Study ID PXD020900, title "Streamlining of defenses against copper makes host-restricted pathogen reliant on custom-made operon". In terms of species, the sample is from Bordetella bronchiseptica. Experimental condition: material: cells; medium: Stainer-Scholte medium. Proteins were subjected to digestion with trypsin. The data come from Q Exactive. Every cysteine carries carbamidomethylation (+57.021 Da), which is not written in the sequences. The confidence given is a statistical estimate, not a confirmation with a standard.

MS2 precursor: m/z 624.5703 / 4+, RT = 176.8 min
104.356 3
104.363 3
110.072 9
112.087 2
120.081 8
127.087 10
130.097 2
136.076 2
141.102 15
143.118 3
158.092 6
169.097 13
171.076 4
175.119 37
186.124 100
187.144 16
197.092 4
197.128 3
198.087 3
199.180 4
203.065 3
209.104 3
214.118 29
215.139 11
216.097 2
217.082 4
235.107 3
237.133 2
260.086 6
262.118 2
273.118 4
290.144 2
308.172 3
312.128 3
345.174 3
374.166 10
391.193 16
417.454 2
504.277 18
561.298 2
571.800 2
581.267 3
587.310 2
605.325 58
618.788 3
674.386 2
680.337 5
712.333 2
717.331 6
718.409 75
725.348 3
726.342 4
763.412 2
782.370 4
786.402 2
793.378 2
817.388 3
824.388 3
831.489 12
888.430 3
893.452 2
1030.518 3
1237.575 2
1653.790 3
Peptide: NVSDGIAHVHASFNNTIITITDR [high, 99%]
Mods: none | Molecular formula: C107H171N33O36 | Calculated mass: 2494.2564 Da | Explained intensity: 79% | Bond coverage: 11 of 22 | Protein's organism: Bordetella bronchiseptica | Measured neutral mass: 2494.252 Da
Explained peaks: 175.119 is y1; 290.144 is y2; 391.193 is y3; 504.277 is y4; 605.325 is y5; 718.409 is y6; 831.489 is y7; 214.118 is b2; 893.452 is b9; 725.348 is b14^2; 782.370 is b15^2; 158.092 is y1-NH3; 273.118 is y2-NH3; 374.166 is y3-NH3; 587.310 is y5-H2O; 197.092 is b2-NH3; 186.124 is a2; 187.144 is TI-CO internal; 197.128 is TI-H2O internal; 198.087 is NT-H2O internal; 203.065 is SD internal; 209.104 is AH internal; 215.139 is TI internal; 216.097 is NT internal; 217.082 is TD internal; 235.107 is SF internal; 237.133 is HV internal; 260.086 is SDG internal; 262.118 is FN internal; 308.172 is AHV internal; 110.072 is immonium H; 112.087 is immonium R-NH3; 120.081 is immonium F